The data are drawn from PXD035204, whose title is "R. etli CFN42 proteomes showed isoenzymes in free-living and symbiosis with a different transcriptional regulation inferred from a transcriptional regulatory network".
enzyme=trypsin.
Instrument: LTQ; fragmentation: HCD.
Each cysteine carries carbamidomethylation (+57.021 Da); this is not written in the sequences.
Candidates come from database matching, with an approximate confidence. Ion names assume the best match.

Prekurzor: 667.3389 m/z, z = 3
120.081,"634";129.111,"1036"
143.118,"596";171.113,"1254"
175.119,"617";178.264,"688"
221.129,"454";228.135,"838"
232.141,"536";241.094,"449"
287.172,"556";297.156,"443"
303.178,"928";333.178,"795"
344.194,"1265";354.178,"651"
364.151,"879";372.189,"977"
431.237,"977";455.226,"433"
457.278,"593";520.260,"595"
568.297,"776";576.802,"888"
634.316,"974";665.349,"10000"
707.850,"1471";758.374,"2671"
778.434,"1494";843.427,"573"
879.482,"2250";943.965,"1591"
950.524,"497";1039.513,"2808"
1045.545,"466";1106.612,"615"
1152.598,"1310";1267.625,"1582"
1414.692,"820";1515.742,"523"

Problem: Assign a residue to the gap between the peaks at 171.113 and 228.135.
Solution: Gap: 57.022 | Match: glycine (G) | Residue mass: 57.021

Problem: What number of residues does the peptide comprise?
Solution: Length: 19 residues.

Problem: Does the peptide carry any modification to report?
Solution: The answer is no.

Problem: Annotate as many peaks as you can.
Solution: {"175.119": "y1", "232.141": "y2", "303.178": "y3", "431.237": "y4", "568.297": "y5", "665.349": "y6", "333.178": "y6^2", "778.434": "y7", "879.482": "y8", "1039.513": "y9", "520.260": "y9^2", "1152.598": "y10", "576.802": "y10^2", "1267.625": "y11", "634.316": "y11^2", "1414.692": "y12", "707.850": "y12^2", "1515.742": "y13", "758.374": "y13^2", "843.427": "y15^2", "943.965": "y18^2", "171.113": "b2", "228.135": "b3", "372.189": "b5", "297.156": "b4-18", "354.178": "b5-18", "143.118": "a2", "344.194": "a5", "364.151": "TFD internal", "120.081": "immonium F"}

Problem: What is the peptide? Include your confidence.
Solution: IGGSGLTFDLCTLPHQAGR
Match probability: 99%
Other possibilities: nothing close

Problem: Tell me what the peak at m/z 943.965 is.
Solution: m/z: 943.965 | Ion: y18^2 | Description: the last 18 residues (GGSGLTFDLCTLPHQAGR), charge 2+

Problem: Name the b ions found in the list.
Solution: b2, b3 and b5.

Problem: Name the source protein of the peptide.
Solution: Metal-dependent hydrolase protein (RHE_PE00433, Q2JZW5), residues 82 to 100.